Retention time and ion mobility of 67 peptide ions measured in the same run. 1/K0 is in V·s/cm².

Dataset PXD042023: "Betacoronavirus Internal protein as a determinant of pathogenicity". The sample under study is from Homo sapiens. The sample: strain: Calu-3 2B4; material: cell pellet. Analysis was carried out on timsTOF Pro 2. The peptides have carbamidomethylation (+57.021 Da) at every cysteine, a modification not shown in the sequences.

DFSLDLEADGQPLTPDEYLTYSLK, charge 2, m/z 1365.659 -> 1/K0 1.373, RT 53.7 min
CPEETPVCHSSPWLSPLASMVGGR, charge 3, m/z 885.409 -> 1/K0 0.997, RT 45.4 min
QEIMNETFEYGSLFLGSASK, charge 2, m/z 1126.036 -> 1/K0 1.251, RT 50.1 min
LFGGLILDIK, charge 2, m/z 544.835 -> 1/K0 0.890, RT 48.9 min
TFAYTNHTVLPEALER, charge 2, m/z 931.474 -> 1/K0 1.170, RT 36.3 min
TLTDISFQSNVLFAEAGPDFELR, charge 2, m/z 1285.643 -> 1/K0 1.349, RT 53.2 min
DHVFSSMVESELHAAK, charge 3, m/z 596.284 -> 1/K0 0.891, RT 34.9 min
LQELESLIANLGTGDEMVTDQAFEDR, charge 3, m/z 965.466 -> 1/K0 1.176, RT 53.9 min
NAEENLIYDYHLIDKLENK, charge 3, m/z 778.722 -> 1/K0 0.998, RT 42.8 min
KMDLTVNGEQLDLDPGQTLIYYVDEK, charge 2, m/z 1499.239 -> 1/K0 1.463, RT 50.0 min
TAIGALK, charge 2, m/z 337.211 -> 1/K0 0.702, RT 15.3 min
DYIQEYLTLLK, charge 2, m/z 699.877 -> 1/K0 0.991, RT 52.2 min
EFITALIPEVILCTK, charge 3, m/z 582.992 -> 1/K0 0.902, RT 55.1 min
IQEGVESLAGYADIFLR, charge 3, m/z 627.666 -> 1/K0 0.958, RT 52.5 min
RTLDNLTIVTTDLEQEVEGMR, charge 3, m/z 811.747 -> 1/K0 1.075, RT 50.2 min
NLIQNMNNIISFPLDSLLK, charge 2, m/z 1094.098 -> 1/K0 1.251, RT 58.1 min
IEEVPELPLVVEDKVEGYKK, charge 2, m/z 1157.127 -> 1/K0 1.290, RT 41.3 min
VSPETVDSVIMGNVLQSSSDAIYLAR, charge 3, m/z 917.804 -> 1/K0 1.189, RT 53.7 min
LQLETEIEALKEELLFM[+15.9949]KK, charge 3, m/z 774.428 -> 1/K0 1.035, RT 49.7 min
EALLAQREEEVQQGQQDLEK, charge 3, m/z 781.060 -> 1/K0 1.025, RT 29.5 min
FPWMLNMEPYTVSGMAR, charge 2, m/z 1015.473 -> 1/K0 1.200, RT 51.8 min
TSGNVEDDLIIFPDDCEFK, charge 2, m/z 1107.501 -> 1/K0 1.231, RT 48.2 min
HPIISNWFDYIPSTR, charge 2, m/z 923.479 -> 1/K0 1.157, RT 47.8 min
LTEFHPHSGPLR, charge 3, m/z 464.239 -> 1/K0 0.822, RT 17.6 min
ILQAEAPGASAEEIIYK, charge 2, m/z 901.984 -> 1/K0 1.142, RT 38.3 min
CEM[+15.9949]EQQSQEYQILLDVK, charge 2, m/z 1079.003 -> 1/K0 1.213, RT 41.1 min
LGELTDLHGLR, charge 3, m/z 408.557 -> 1/K0 0.771, RT 31.7 min
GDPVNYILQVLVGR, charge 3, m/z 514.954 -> 1/K0 0.808, RT 57.2 min
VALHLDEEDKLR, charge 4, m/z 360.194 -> 1/K0 0.739, RT 24.8 min
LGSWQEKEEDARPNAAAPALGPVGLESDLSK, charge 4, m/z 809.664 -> 1/K0 1.102, RT 38.9 min
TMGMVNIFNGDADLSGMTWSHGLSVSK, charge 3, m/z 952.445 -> 1/K0 1.157, RT 49.8 min
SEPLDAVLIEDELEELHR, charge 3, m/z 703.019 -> 1/K0 0.944, RT 49.4 min
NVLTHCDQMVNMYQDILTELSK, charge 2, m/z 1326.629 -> 1/K0 1.414, RT 51.9 min
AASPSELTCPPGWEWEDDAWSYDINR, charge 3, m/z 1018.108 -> 1/K0 1.052, RT 49.6 min
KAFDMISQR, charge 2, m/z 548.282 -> 1/K0 0.865, RT 19.9 min
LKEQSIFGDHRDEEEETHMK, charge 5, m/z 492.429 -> 1/K0 0.793, RT 19.5 min
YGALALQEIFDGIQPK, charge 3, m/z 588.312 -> 1/K0 0.844, RT 51.6 min
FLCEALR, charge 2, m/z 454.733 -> 1/K0 0.807, RT 27.2 min
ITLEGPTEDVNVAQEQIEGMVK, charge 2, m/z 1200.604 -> 1/K0 1.279, RT 46.8 min
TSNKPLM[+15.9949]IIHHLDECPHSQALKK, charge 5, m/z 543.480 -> 1/K0 0.833, RT 21.0 min
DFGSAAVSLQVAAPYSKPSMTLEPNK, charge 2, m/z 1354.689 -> 1/K0 1.493, RT 43.2 min
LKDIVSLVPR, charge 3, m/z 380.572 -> 1/K0 0.786, RT 33.8 min
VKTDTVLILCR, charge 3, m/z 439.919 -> 1/K0 0.760, RT 29.4 min
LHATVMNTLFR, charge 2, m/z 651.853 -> 1/K0 0.987, RT 33.6 min
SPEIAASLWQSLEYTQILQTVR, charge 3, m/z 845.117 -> 1/K0 1.068, RT 55.2 min
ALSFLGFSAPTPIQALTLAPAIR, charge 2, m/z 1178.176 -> 1/K0 1.293, RT 57.1 min
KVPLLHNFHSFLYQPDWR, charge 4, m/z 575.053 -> 1/K0 0.915, RT 39.7 min
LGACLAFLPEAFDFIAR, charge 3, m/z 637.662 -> 1/K0 0.908, RT 56.7 min
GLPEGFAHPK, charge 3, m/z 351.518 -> 1/K0 0.711, RT 19.7 min
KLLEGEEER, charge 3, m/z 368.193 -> 1/K0 0.701, RT 11.6 min
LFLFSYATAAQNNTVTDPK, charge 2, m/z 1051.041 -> 1/K0 1.232, RT 45.6 min
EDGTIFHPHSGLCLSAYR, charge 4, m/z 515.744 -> 1/K0 0.852, RT 33.8 min
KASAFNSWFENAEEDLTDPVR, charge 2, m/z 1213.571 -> 1/K0 1.315, RT 47.4 min
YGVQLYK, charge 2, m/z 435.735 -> 1/K0 0.773, RT 24.1 min
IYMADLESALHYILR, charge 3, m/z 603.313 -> 1/K0 0.921, RT 53.2 min
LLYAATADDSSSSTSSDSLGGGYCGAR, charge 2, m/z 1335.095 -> 1/K0 1.320, RT 34.5 min
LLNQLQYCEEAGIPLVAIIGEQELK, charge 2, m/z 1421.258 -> 1/K0 1.443, RT 54.3 min
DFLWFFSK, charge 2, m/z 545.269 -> 1/K0 0.859, RT 53.5 min
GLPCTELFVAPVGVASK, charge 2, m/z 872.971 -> 1/K0 1.132, RT 45.3 min
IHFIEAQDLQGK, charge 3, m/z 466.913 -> 1/K0 0.747, RT 29.4 min
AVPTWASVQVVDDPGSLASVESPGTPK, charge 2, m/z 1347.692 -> 1/K0 1.373, RT 46.6 min
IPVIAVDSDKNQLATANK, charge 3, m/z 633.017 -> 1/K0 0.879, RT 30.8 min
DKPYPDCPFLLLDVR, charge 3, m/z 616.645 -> 1/K0 0.832, RT 47.5 min
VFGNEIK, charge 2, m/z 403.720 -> 1/K0 0.768, RT 18.2 min
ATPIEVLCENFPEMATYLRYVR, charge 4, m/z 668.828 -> 1/K0 0.951, RT 47.0 min
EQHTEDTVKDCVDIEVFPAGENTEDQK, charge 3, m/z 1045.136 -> 1/K0 1.056, RT 35.3 min
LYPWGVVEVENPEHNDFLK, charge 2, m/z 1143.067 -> 1/K0 1.341, RT 45.6 min